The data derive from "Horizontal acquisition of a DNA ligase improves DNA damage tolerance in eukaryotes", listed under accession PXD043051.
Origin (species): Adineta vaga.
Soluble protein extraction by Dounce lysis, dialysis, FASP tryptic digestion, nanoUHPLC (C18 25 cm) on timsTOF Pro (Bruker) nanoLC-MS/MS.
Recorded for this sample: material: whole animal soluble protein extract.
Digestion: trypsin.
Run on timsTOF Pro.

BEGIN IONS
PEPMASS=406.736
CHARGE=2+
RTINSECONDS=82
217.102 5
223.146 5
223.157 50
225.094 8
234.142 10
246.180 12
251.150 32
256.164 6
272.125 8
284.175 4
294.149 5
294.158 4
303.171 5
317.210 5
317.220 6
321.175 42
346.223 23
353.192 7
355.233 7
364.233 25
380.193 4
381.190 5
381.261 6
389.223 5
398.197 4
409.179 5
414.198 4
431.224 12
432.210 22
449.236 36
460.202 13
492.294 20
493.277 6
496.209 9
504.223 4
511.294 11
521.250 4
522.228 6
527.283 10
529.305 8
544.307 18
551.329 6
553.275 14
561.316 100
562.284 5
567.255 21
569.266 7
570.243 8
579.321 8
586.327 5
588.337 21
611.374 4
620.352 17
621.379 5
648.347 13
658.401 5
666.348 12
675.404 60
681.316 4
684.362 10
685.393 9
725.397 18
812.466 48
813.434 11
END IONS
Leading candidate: HILQSSK 0.95; HLLNTSK 0.05
Calculated mass: 811.4552 Da; Cleavages seen: 6 of 6; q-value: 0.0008; From protein: Uncharacterized protein (XAT740_LOCUS50190, A0A816C696); Neutral mass: 811.457 Da; Order taken from the database: none
Fragment annotation for the first candidate: 234.142 = y2+, 321.175 = y3+, 449.236 = y4+, 675.404 = y6+, 251.150 = b2+, 364.233 = b3+, 492.294 = b4+, 579.321 = b5+, 666.348 = b6+, 303.171 = y3-H2O+, 431.224 = y4-H2O+, 432.210 = y4-NH3+, 544.307 = y5-H2O+, 346.223 = b3-H2O+, 561.316 = b5-H2O+, 648.347 = b6-H2O+, 223.157 = a2+, 551.329 = a5+, 812.466 = p+, 355.233 = internal ILQ